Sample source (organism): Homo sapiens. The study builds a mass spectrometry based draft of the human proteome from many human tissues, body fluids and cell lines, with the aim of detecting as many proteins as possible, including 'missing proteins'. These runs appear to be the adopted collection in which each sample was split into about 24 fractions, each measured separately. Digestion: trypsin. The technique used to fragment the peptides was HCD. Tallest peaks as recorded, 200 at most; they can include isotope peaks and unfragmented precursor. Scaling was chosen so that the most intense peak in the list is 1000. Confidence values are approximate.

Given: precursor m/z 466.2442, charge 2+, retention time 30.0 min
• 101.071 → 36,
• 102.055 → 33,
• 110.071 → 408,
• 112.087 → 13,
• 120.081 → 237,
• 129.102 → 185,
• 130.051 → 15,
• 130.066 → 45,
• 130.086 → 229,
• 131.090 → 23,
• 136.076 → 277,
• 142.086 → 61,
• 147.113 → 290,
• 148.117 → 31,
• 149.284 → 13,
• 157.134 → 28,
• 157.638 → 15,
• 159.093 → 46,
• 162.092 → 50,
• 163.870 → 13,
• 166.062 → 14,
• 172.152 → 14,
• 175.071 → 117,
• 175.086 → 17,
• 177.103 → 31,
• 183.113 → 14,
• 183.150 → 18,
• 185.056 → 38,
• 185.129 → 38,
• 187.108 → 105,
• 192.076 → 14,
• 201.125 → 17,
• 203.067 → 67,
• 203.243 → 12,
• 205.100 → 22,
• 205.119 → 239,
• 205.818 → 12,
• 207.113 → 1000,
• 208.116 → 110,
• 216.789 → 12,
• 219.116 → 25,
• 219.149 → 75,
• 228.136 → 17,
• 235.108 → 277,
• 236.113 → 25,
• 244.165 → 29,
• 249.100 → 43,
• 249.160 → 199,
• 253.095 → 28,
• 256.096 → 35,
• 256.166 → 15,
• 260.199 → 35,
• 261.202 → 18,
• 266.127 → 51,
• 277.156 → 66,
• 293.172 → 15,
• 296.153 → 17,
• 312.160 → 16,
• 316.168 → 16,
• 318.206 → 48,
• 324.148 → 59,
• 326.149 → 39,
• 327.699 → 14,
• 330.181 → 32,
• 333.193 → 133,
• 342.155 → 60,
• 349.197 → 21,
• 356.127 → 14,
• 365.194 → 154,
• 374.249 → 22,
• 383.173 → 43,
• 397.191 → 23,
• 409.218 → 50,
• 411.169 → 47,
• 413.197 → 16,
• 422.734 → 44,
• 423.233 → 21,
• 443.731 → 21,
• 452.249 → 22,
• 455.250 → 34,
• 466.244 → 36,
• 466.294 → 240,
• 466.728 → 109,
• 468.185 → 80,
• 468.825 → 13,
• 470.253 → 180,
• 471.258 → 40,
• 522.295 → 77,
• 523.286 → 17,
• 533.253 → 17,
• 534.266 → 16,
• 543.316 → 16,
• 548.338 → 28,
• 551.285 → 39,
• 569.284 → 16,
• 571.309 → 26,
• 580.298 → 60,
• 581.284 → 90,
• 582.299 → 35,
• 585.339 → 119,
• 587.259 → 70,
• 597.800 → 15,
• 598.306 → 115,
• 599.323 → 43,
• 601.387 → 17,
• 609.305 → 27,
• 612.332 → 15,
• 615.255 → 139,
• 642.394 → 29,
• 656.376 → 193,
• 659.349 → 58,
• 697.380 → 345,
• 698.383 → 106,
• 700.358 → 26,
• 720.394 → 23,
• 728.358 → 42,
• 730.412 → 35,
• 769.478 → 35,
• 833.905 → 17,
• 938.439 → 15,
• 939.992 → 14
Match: SFVQHWK (prob. 99%)
Calculated mass: 930.4712 Da; Precursor mass error: +2.9 ppm; Matched intensity: 51%; Cleavages seen: 5 of 6; Residues the ladder does not order: S1-F2
Fragment assignments: 101.071: immonium Q, 110.071: immonium H, 120.081: immonium F, 129.102: y1-H2O, 130.086: y1-NH3, 131.090: y1-NH3 iso1, 147.113: y1, 148.117: y1 iso1, 159.093: immonium W, 207.113: a2, 208.116: a2 iso1, 228.136: int. VQ, 235.108: b2, 236.113: b2 iso1, 266.127: int. QH, 296.153: int. HW-CO, 316.168: b3-H2O, 324.148: int. HW, 333.193: y2, 349.197: y5++, 365.194: int. VQH, 466.244: precursor++, 470.253: y3, 471.258: y3 iso1, 580.298: y4-H2O, 581.284: b5-H2O, 598.306: y4, 697.380: y5, 698.383: y5 iso1